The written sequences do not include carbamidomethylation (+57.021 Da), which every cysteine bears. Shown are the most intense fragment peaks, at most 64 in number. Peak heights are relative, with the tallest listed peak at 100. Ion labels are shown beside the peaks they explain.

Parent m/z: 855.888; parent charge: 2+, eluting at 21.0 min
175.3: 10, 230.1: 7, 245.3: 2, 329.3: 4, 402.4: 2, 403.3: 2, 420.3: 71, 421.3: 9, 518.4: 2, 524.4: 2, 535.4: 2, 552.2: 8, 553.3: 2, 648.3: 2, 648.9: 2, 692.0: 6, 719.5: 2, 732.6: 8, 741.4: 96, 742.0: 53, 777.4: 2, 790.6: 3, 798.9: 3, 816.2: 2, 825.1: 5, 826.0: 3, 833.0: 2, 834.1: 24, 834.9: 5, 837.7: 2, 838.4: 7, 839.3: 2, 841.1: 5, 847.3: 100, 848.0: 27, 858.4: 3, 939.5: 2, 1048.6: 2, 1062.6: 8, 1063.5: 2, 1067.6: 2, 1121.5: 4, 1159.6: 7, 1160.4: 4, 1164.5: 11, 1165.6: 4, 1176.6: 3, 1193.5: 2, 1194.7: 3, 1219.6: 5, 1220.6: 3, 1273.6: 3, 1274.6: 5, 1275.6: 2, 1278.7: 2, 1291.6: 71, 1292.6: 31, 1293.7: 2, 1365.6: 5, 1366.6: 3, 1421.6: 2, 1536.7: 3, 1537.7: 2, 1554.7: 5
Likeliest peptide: no reliable match
Precursor neutral mass: 1709.761 Da

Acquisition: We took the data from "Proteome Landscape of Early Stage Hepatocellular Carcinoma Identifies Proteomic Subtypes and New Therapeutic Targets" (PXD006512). Origin (species): Homo sapiens. Proteins were proteolysed with trypsin. Instrument: Orbitrap Fusion, HCD. MS2 resolution: low (0.5 m/z tolerance).